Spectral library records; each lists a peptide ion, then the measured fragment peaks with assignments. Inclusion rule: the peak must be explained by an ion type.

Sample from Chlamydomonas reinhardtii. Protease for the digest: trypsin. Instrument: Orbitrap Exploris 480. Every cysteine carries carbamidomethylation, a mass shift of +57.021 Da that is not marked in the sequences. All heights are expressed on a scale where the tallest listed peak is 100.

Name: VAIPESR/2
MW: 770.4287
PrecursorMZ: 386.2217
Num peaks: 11
143.118 16 a2
171.113 29 b2
175.120 10 y1
244.627 19 y4(2+)
262.151 21 y2
301.169 4 y5(2+)
391.194 4 y3
471.220 6 y4-NH3
488.247 100 y4
601.331 24 y5
672.368 23 y6
How sure: 0.99